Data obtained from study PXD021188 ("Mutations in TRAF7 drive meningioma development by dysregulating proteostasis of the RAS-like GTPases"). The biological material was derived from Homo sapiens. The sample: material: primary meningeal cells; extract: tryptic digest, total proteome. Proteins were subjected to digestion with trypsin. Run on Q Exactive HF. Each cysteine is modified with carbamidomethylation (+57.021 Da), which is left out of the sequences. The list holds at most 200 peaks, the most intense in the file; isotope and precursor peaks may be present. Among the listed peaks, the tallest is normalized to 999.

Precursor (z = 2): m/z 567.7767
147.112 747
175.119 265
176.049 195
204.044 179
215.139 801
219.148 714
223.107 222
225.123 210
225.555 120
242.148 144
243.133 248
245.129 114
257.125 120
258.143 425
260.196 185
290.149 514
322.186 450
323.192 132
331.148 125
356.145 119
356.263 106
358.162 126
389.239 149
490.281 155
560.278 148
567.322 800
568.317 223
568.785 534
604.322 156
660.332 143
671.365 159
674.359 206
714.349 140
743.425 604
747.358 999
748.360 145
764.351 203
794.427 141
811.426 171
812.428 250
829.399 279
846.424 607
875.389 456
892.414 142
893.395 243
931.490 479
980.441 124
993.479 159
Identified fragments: 147.112 y1; 260.196 y2; 389.239 y3; 490.281 y4; 604.322 y5; 764.351 y6; 892.414 y7; 243.133 b2; 875.389 y7-NH3; 225.123 b2-H2O; 215.139 a2
Candidate: LEQCNTELK
Confidence: 99%
Monoisotopic mass: 1133.5387 Da
Precursor error: +0.2 ppm
Cleavages seen: 7 of 8
Protein: Structural maintenance of chromosomes protein 3 (SMC3, Q9UQE7)
Organism: Homo sapiens